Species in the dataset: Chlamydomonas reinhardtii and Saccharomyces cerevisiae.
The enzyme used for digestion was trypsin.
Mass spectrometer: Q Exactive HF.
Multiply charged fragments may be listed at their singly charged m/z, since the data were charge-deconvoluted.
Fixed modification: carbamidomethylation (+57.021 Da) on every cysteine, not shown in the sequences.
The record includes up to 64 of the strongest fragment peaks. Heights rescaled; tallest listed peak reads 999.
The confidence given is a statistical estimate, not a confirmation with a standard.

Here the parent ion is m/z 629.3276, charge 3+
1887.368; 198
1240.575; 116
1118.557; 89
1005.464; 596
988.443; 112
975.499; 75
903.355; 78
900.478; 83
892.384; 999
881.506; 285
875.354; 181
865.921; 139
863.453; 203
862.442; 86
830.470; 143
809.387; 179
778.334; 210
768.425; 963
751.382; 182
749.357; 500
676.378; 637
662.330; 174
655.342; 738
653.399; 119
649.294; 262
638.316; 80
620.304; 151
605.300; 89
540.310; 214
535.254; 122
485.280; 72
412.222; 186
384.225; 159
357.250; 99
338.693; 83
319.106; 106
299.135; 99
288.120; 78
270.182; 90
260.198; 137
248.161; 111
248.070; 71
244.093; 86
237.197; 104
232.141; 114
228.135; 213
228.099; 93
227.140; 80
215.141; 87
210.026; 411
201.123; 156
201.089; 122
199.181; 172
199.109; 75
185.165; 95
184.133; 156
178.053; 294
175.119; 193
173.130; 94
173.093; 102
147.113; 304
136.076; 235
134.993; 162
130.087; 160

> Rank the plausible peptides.
* DLKPSNILINENCDLK: very strong, 99%

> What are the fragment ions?
* 130.09 = y1-NH3
* 147.11 = y1
* 201.12 = a2
* 228.14 = NI internal
* 244.09 = NE internal
* 260.20 = y2
* 299.14 = PSN internal
* 412.22 = PSNI internal
* 535.25 = y4
* 638.32 = b6-NH3
* 649.29 = y5
* 655.34 = b6
* 768.43 = b7
* 778.33 = y6
* 875.35 = y7-NH3
* 881.51 = b8
* 892.38 = y7
* 988.44 = y8-NH3
* 1005.46 = y8
* 1118.56 = y9

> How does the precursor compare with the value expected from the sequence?
The computed m/z is 629.3278; the error is therefore -0.3 ppm.

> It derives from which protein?
Mitogen-activated protein kinase HOG1 (HOG1, P32485, Saccharomyces cerevisiae), residues 144 to 159.